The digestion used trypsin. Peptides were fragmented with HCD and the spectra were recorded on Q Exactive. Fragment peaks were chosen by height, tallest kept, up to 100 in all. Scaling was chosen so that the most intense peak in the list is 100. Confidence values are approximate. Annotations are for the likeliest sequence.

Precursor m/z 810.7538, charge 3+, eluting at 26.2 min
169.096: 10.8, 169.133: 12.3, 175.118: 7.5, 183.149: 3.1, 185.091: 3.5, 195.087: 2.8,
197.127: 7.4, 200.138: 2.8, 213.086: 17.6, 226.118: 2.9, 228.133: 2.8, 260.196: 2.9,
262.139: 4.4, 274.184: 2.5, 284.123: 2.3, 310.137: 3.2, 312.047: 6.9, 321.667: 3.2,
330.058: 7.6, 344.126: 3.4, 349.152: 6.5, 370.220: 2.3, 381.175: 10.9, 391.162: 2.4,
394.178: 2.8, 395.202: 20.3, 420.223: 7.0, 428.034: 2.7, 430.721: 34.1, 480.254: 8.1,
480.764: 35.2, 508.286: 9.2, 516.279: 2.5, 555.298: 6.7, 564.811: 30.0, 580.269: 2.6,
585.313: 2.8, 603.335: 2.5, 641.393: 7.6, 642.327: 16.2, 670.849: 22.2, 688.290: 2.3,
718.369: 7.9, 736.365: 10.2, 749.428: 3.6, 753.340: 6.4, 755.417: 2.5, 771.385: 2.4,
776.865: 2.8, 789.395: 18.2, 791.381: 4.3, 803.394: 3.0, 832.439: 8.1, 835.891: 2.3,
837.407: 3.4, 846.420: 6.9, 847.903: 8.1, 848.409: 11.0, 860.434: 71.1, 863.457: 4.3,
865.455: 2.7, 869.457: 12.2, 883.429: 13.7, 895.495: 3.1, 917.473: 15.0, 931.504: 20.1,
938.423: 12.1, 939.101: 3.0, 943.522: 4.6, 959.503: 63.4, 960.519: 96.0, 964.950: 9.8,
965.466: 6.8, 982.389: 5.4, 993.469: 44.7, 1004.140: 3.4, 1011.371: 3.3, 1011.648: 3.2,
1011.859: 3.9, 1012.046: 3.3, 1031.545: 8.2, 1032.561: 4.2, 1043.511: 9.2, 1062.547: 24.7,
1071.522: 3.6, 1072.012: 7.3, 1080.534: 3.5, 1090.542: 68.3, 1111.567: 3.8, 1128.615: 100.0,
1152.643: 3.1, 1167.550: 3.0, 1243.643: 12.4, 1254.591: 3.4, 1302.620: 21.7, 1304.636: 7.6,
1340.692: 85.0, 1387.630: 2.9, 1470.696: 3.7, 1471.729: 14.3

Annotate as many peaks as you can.
175.118 is y1, 274.184 is y2, 508.286 is y4, 749.428 is y6, 863.457 is y7, 960.519 is y8, 480.764 is y8++, 1031.545 is y9, 516.279 is y9++, 1128.615 is y10, 564.811 is y10++, 1243.643 is y11, 1340.692 is y12, 670.849 is y12++, 1471.729 is y13, 736.365 is y13++, 370.220 is b4, 585.313 is b6, 642.327 is b7, 321.667 is b7++, 789.395 is b8, 395.202 is b8++, 860.434 is b9, 430.721 is b9++, 959.503 is b10, 480.254 is b10++, 1090.542 is b11, 1302.620 is b13, 1470.696 is b15, 771.385 is b8-H2O, 832.439 is a9, 931.504 is a10, 1062.547 is a11, 169.096 is int. PA, 185.091 is int. PD-CO, 213.086 is int. PD, 284.123 is int. DPA, 310.137 is int. PDP, 344.126 is int. MPD, 381.175 is int. PDPA

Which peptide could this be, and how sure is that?
  RAAASQGFAVMPDPAPNQLSFVR, probability 0.99

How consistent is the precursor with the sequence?
The calculated m/z comes out at 810.7497, for an error of +5.0 ppm.

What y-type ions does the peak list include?
y1, y2, y4, y6, y7, y8, y9, y10, y11, y12 and y13.

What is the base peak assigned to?
The ion y10 gives the peak at m/z 1128.615; it corresponds to the last 10 residues (PAPNQLSFVR), charge 1+.

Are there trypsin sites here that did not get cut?
missed=1; after R1.